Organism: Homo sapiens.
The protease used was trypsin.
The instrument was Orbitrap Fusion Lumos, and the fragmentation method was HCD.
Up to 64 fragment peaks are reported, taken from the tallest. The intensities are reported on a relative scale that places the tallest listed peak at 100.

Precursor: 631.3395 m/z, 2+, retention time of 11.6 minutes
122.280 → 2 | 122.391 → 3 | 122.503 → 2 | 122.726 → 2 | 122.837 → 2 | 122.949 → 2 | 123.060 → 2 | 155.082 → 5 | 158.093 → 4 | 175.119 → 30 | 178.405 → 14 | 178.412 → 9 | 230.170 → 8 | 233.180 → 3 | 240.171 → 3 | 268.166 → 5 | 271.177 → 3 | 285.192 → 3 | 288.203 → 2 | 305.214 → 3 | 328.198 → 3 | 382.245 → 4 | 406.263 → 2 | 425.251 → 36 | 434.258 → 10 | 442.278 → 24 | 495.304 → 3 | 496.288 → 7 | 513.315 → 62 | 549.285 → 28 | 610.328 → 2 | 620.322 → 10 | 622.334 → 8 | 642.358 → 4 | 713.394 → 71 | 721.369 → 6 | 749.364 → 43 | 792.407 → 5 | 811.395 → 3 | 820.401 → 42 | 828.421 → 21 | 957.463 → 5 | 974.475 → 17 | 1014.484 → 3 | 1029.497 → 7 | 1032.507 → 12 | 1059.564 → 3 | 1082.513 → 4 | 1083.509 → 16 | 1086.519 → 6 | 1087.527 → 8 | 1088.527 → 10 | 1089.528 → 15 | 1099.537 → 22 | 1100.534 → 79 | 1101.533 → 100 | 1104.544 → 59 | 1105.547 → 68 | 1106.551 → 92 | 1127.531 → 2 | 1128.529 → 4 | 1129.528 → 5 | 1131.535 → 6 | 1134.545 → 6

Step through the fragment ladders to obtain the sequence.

Precursor record: m/z 631.3395 | charge 2+ | neutral mass 1260.664 Da.

With water plus a proton (19.018) as the starting point, the y ladder from the C-terminus reads:
y1 175.119: +156.101 = R
y2 288.203: +113.084 = L/I
y4 442.278: +154.075 = possibly G + P
y5 513.315: +71.037 = A
y6 642.358: +129.043 = E
y7 713.394: +71.036 = A
y8 828.421: +115.027 = D
Delta mass, final y ion to intact peptide (MH+): 433.25 = E with the terminal +304.21

b-ion series, N-terminus onward, starting at 1.007 (a proton):
b1 434.258: +433.251 = E with the terminal +304.21
b2 549.285: +115.027 = D
b3 620.322: +71.037 = A
b4 749.364: +129.042 = E
b5 820.401: +71.037 = A
b7 974.475: +154.074 = possibly G + P
Whole peptide (MH+, less water) minus the last b ion: 269.19 = possibly L/I + R

These steps get as far as [TMTpro]-EDAEA[gap 154.074]LR, leaving the gaps open. L stands for leucine or isoleucine, which have the same mass.

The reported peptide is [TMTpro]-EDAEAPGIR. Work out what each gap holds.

PG accounts for the 154.074 gap (calc. 154.074).
Its calculated mass is 1260.663 Da, and the precursor gives 1260.664.

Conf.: 99%
Interpreted peaks:
internal PG 155.08
y1-NH3 158.09
y1 175.12
internal PGI 268.17
y2-NH3 271.18
y2 288.20
intact tag 305.21
y3-NH3 328.20
a1 406.26
y4-NH3 425.25
b1 434.26
y4 442.28
y5-NH3 496.29
y5 513.32
b2 549.29
b3 620.32
precursor-H2O++ 622.33
y6 642.36
y7 713.39
a4 721.37
b4 749.36
a5 792.41
y8-NH3 811.40
b5 820.40
y8 828.42
b7 974.48